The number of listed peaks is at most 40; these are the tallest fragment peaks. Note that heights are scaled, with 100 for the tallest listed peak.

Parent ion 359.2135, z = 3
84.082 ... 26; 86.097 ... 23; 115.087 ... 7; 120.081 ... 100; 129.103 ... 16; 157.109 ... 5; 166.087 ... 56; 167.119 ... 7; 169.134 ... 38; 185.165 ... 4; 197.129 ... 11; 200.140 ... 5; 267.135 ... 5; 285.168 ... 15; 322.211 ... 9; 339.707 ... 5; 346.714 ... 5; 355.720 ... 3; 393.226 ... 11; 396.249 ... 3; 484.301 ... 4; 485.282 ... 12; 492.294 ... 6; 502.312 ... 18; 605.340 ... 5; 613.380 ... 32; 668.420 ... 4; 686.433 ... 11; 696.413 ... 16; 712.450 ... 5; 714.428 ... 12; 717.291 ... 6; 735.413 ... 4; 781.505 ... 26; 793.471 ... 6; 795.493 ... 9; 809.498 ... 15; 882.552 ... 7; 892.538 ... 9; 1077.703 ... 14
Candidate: RQLSKPVTF
Probability: 99%
Also possible: none in contention
Mods: none
Monoisotopic mass: 1074.6186 Da
Mass error: +0.1 ppm
Protein: Cytochrome P450 4B1 (CYP4B1, P13584)
Residues: 385-393
Precursor neutral mass: 1074.619 Da
Order not fixed by the main ion series: R1-Q2, L3-S4
Marked peaks:
* 166.087 = y1
* 267.135 = y2
* 285.168 = b2
* 485.282 = b4
* 613.380 = b5
* 355.720 = b6 2+
* 809.498 = b7
* 346.714 = b6-H2O 2+
* 396.249 = b7-H2O 2+
* 892.538 = b8-H2O
* 781.505 = a7
* 169.134 = int. PV-CO
* 197.129 = int. PV
* 84.082 = imm. K-NH3
* 86.097 = imm. L/I
* 120.081 = imm. F

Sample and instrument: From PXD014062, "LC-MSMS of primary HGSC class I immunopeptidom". organism=Homo sapiens. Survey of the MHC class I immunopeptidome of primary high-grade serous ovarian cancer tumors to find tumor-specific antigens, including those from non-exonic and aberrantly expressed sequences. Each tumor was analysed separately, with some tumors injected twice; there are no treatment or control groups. The sample: material: ovarian tumor tissue; clinical group: high-grade serous ovarian carcinoma; extract: MHC class I immunoprecipitated peptides (W6/32). Digestion protocol: none (no protease). Acquisition instrument: Q Exactive HF.